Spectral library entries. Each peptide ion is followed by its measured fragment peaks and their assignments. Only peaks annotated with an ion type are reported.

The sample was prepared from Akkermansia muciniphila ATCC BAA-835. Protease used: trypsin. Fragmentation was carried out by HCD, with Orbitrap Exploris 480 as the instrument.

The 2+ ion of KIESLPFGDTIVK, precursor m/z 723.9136
mass_to_charge:101.107 | h:66 | annotation:a1
mass_to_charge:120.081 | h:120 | annotation:immonium F
mass_to_charge:129.102 | h:962 | annotation:y1-H2O
mass_to_charge:130.087 | h:78 | annotation:y1-NH3
mass_to_charge:147.113 | h:165 | annotation:y1
mass_to_charge:214.190 | h:53 | annotation:a2
mass_to_charge:242.186 | h:88 | annotation:b2
mass_to_charge:246.181 | h:150 | annotation:y2
mass_to_charge:330.165 | h:64 | annotation:IES internal
mass_to_charge:353.218 | h:52 | annotation:b3-H2O
mass_to_charge:371.229 | h:93 | annotation:b3
mass_to_charge:417.177 | h:123 | annotation:PFGD internal
mass_to_charge:458.259 | h:46 | annotation:b4
mass_to_charge:460.313 | h:129 | annotation:y4
mass_to_charge:518.226 | h:54 | annotation:PFGDT internal
mass_to_charge:543.350 | h:163 | annotation:a5
mass_to_charge:553.335 | h:105 | annotation:b5-H2O
mass_to_charge:571.345 | h:250 | annotation:b5
mass_to_charge:631.309 | h:109 | annotation:PFGDTI internal
mass_to_charge:632.365 | h:71 | annotation:y6
mass_to_charge:715.401 | h:72 | annotation:parent-NH3++
mass_to_charge:779.437 | h:53 | annotation:y7
mass_to_charge:876.483 | h:999 | annotation:y8
mass_to_charge:987.512 | h:72 | annotation:b9
mass_to_charge:989.568 | h:107 | annotation:y9
mass_to_charge:1070.550 | h:63 | annotation:b10-H2O
mass_to_charge:1076.599 | h:205 | annotation:y10
mass_to_charge:1088.560 | h:96 | annotation:b10
mass_to_charge:1187.629 | h:59 | annotation:y11-H2O
mass_to_charge:1201.643 | h:82 | annotation:b11
mass_to_charge:1205.642 | h:387 | annotation:y11
mass_to_charge:1318.722 | h:122 | annotation:y12
Confidence in the match: 99%

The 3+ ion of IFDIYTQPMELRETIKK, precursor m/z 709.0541
mass_to_charge:101.071 | h:158 | annotation:immonium Q
mass_to_charge:120.081 | h:759 | annotation:immonium F
mass_to_charge:129.102 | h:565 | annotation:y1-H2O
mass_to_charge:130.086 | h:108 | annotation:y1-NH3
mass_to_charge:136.076 | h:393 | annotation:immonium Y
mass_to_charge:147.113 | h:235 | annotation:y1
mass_to_charge:233.165 | h:999 | annotation:a2
mass_to_charge:261.160 | h:341 | annotation:b2
mass_to_charge:275.208 | h:212 | annotation:y2
mass_to_charge:376.187 | h:869 | annotation:b3
mass_to_charge:392.181 | h:113 | annotation:DIY internal
mass_to_charge:393.179 | h:93 | annotation:YTQ internal
mass_to_charge:493.231 | h:103 | annotation:DIYT internal
mass_to_charge:622.855 | h:288 | annotation:y10++
mass_to_charge:623.359 | h:331 | annotation:y10++ iso1
mass_to_charge:678.376 | h:184 | annotation:y11-NH3++
mass_to_charge:737.406 | h:265 | annotation:y12++
mass_to_charge:737.909 | h:420 | annotation:y12++ iso1
mass_to_charge:810.434 | h:100 | annotation:y13-NH3++
mass_to_charge:818.939 | h:462 | annotation:y13++
mass_to_charge:819.442 | h:850 | annotation:y13++ iso1
mass_to_charge:875.484 | h:155 | annotation:y14++
mass_to_charge:932.999 | h:355 | annotation:y15++
mass_to_charge:1006.531 | h:126 | annotation:y16++
mass_to_charge:1227.679 | h:95 | annotation:y10-NH3
mass_to_charge:1244.703 | h:704 | annotation:y10
mass_to_charge:1245.706 | h:778 | annotation:y10 iso1
Confidence in the match: 99%